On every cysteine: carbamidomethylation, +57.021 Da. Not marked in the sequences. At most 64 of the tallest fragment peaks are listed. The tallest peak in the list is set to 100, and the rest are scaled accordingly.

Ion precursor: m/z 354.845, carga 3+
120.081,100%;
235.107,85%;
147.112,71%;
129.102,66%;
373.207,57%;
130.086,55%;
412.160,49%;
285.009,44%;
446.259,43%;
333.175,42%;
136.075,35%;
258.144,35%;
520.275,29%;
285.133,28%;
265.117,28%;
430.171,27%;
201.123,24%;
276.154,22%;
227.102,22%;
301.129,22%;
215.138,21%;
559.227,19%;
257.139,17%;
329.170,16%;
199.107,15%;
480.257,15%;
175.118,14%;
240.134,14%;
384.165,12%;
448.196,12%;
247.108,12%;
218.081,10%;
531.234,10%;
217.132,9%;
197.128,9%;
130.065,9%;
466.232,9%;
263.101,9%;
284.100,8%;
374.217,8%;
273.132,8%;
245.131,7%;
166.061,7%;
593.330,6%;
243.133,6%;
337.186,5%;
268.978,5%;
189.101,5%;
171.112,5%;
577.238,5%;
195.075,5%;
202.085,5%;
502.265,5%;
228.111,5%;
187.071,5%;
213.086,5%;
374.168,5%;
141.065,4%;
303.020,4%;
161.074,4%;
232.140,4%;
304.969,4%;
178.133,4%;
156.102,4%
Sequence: LEYHFPEK, probability 99%
Molecular formula: C51H71N11O14
Bonds covered: 6 of 7
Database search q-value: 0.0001
Precursor neutral mass: 1061.513 Da
Stretches of unproven order: L1-E2
Annotation:
| m/z | ion |
|---|---|
| 147.11 | y(1)+ |
| 276.15 | y(2)+ |
| 373.21 | y(3)+ |
| 520.28 | y(4)+ |
| 329.17 | y(5)++ |
| 243.13 | b(2)+ |
| 129.10 | y(1)-H2O+ |
| 130.09 | y(1)-NH3+ |
| 258.14 | y(2)-H2O+ |
| 502.27 | y(4)-H2O+ |
| 215.14 | a(2)+ |
| 374.17 | internal-FPE |
| 412.16 | internal-EYH-H2O |
| 430.17 | internal-EYH |
| 448.20 | internal-YHF |
| 577.24 | internal-EYHF |
| 120.08 | Imm-F |
| 136.08 | Imm-Y |

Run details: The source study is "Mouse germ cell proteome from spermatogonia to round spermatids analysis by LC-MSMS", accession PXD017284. Taxonomy: Mus musculus. Sample details: material: male germ cells; fraction: fraction 1. Peptides were generated by digestion with trypsin. Setup: Q Exactive HF, HCD.